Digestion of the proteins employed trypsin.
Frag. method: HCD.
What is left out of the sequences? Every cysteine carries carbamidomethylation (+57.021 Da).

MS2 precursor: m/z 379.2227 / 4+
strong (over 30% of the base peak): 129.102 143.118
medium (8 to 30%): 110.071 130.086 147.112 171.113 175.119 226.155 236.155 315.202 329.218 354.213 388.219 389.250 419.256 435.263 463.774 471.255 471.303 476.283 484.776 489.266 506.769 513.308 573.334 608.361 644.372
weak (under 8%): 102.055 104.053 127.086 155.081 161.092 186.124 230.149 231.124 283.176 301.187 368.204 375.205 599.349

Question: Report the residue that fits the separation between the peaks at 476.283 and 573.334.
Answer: The step is 97.051; proline (P) has residue mass 97.053 and matches it.

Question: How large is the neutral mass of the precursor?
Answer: 1512.862 Da, where the mass equals 4 times (m/z − 1.00728).

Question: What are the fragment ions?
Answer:
m/z 147.11: y1 +K
m/z 389.25: y4 +GGK
m/z 476.28: y5 +S
m/z 573.33: y6 +P
m/z 644.37: y7 +A
m/z 435.26: y9²⁺ +PK
m/z 463.77: y10²⁺ +G
m/z 513.31: y11²⁺ +V
m/z 599.35: y13²⁺ +AT
m/z 230.15: b2 +KT
m/z 388.22: b4 +SA
m/z 489.27: b5 +T
m/z 129.10: y1-H2O
m/z 130.09: y1-NH3
m/z 315.20: y3-NH3
m/z 471.26: b5-H2O
m/z 283.18: internal GPK
m/z 354.21: internal GPKA

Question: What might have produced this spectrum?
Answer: KTSATVGPKAPSGGKK
Confidence: very high
Runners-up: nothing close

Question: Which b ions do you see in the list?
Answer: b2, b4 and b5.

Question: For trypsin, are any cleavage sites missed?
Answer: 3 missed: after K1, K9 and K15.